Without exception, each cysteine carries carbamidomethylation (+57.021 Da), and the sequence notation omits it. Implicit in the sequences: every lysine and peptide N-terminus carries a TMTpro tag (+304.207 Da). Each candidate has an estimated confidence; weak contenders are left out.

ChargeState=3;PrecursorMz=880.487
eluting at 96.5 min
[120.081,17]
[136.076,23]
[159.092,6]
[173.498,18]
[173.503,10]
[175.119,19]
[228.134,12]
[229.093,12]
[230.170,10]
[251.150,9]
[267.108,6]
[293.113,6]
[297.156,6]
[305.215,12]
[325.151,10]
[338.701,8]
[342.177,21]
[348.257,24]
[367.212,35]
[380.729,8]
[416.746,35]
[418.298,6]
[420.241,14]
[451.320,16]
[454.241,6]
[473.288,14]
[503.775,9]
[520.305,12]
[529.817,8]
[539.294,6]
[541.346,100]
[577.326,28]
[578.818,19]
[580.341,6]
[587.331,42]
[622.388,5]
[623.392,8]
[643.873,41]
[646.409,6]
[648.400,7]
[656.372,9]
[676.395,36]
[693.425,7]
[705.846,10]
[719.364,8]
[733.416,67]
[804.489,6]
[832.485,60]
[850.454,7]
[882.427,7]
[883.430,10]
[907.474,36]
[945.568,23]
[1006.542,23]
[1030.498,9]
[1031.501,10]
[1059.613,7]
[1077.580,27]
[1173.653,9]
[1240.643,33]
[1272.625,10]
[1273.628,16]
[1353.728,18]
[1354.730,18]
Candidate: SGAGVGVLNNLLYAVGGHDGPLVR
Match confidence: high, 99%
Molecular formula: C111[13C]7H192N32[15N]2O34
Calculated monoisotopic mass: 2638.4516 Da
Matched intensity: 58%
Bonds covered: 17 of 23
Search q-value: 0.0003
Interpreted peaks:
[120.081,17] none
[136.076,23] imm(Y)
[159.092,6] none
[173.498,18] none
[173.503,10] none
[175.119,19] y(1)
[228.134,12] internal LN
[229.093,12] internal NN
[230.170,10] none
[251.150,9] none
[267.108,6] none
[293.113,6] none
[297.156,6] none
[305.215,12] whole tag
[325.151,10] none
[338.701,8] none
[342.177,21] internal LNN
[348.257,24] none
[367.212,35] none
[380.729,8] none
[416.746,35] none
[418.298,6] none
[420.241,14] none
[451.320,16] none
[454.241,6] y(9)²⁺
[473.288,14] none
[503.775,9] y(10)²⁺
[520.305,12] b(3)
[529.817,8] none
[539.294,6] y(11)²⁺
[541.346,100] y(5)
[577.326,28] b(4)
[578.818,19] none
[580.341,6] none
[587.331,42] none
[622.388,5] none
[623.392,8] none
[643.873,41] none
[646.409,6] none
[648.400,7] a(5)
[656.372,9] y(6)
[676.395,36] b(5)
[693.425,7] none
[705.846,10] none
[719.364,8] none
[733.416,67] b(6)
[804.489,6] a(7)
[832.485,60] b(7)
[850.454,7] y(8)
[882.427,7] none
[883.430,10] none
[907.474,36] y(9)
[945.568,23] b(8)
[1006.542,23] y(10)
[1030.498,9] none
[1031.501,10] none
[1059.613,7] b(9)
[1077.580,27] y(11)
[1173.653,9] b(10)
[1240.643,33] y(12)
[1272.625,10] none
[1273.628,16] none
[1353.728,18] y(13)
[1354.730,18] y(13) iso1

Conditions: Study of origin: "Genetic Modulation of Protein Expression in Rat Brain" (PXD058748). This one is from Rattus norvegicus. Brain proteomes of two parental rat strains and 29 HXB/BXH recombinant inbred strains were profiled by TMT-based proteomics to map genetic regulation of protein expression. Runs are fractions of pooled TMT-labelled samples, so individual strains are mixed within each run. The sample: material: whole brain. Proteins were cut into peptides with trypsin. Run on Orbitrap Fusion, fragmented with HCD.